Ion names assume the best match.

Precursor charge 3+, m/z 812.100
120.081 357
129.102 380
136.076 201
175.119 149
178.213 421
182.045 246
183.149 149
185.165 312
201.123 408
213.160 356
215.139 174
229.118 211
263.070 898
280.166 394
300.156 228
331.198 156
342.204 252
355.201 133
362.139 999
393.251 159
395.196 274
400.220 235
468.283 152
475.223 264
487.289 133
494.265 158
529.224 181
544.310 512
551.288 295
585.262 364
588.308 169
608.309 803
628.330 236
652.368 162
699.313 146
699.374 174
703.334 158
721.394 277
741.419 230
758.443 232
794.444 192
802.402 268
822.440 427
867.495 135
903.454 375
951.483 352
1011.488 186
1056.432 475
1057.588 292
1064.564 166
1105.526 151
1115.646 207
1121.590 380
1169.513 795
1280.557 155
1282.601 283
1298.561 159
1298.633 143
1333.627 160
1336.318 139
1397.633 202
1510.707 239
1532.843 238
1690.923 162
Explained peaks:
395.196 → y3 +M(ox)TK
494.265 → y4 +V
551.288 → y5 +G
608.309 → y6 +G
721.394 → y7 +L
822.440 → y8 +T
951.483 → y9 +E
1064.564 → y10 +I
1121.590 → y11 +G
263.070 → b2 +DM(ox)
362.139 → b3 +V
475.223 → b4 +L
588.308 → b5 +L
703.334 → b6 +D
802.402 → b7 +V
903.454 → b8 +T
129.102 → y1-18
331.198 → y3-64
487.289 → y5-64
544.310 → y6-64
758.443 → y8-64
1057.588 → y11-64
300.156 → int GIE
342.204 → int LLD
468.283 → int PLSLG
Proposed sequence: DM(ox)VLLDVTPLSLGIETLGGVM(ox)TK - 0.99
Modifications: oxidation on M2 and oxidation on M21
Molecular formula: C106H184N24O36S2
Calculated mass: 2433.2747 Da
Bonds covered: 16 of 22
Order taken from the database: D1-M2, P9-L12, M21-K23

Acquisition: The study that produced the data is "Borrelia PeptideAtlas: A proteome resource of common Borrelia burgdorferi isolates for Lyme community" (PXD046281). organism=Borreliella burgdorferi. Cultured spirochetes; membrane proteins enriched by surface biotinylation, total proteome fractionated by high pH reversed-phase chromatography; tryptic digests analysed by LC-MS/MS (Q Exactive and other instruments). Conditions of this sample: run type: fraction series; strain: B31-5A4; extract: total proteome, high pH reversed-phase fractionation; fraction: fraction 11.